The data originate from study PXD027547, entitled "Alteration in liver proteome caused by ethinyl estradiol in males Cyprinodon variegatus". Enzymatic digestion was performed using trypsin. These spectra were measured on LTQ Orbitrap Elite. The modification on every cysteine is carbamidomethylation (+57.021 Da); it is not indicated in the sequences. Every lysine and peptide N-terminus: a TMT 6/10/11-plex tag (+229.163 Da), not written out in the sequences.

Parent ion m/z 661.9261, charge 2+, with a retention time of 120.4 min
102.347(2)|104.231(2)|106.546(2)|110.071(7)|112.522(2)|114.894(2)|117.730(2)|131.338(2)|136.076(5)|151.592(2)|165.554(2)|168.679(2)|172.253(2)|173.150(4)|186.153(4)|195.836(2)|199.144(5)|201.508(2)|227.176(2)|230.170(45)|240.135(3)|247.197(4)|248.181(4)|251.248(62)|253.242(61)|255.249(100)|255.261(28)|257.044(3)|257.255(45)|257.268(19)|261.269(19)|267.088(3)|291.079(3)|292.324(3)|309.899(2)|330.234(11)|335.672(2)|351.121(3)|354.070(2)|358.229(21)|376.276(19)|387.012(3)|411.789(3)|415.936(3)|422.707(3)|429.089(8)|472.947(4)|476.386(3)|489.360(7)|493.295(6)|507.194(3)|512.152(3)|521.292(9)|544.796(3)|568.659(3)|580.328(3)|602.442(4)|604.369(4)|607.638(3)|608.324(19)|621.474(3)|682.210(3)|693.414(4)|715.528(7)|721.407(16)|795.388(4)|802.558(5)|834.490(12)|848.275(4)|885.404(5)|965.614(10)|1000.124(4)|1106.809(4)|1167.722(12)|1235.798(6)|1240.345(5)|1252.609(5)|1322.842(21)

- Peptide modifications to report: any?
  Negative.

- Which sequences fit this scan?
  {"QYSLLLK": "99%"}

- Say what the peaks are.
  136.076 imm Y, 230.170 cleaved tag, 330.234 a1, 358.229 b1, 376.276 y1, 489.360 y2, 493.295 a2, 521.292 b2, 580.328 a3, 602.442 y3, 608.324 b3, 693.414 a4, 715.528 y4, 721.407 b4, 802.558 y5, 834.490 b5, 965.614 y6, 1322.842 precursor

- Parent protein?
  Basic leucine zipper and W2 domains 1a (A0A3Q2DK10), residues 323 to 329.